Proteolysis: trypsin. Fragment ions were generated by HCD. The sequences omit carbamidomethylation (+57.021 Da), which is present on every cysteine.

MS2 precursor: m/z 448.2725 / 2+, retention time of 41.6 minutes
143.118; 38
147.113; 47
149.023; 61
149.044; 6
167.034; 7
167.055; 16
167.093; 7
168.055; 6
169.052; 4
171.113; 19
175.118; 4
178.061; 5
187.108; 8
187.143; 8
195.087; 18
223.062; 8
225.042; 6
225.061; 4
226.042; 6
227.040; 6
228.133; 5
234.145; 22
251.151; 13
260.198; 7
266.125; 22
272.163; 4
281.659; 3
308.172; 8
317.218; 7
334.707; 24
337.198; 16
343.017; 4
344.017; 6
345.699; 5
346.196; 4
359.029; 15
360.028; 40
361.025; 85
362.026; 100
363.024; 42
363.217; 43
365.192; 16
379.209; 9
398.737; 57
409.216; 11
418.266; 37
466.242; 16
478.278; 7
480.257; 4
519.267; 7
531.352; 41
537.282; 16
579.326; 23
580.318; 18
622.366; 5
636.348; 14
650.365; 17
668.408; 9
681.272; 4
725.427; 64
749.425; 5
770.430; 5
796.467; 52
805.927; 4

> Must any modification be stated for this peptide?
No, none.

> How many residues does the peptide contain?
A total of 9 residues.

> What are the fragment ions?
147.113: y1 +K, 260.198: y2 +I, 317.218: y3 +G, 418.266: y4 +T, 531.352: y5 +L, 668.408: y6 +H, 334.707: y6^2+, 725.427: y7 +G, 363.217: y7^2+, 796.467: y8 +A, 398.737: y8^2+, 171.113: b2 +VA, 228.133: b3 +G, 365.192: b4 +H, 478.278: b5 +L, 579.326: b6 +T, 636.348: b7 +G, 749.425: b8 +I, 143.118: a2, 337.198: a4, 167.093: int(GH-CO), 195.087: int(GH), 251.151: int(HL), 266.125: int(AGH), 272.163: int(LTG), 308.172: int(GHL), 379.209: int(AGHL), 409.216: int(GHLT)

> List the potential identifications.
VAGHLTGIK (firm, 99%)

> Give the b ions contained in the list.
b2, b3, b4, b5, b6, b7 and b8.

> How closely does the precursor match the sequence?
The m/z should be 448.2716 in theory, so the error is +1.9 ppm.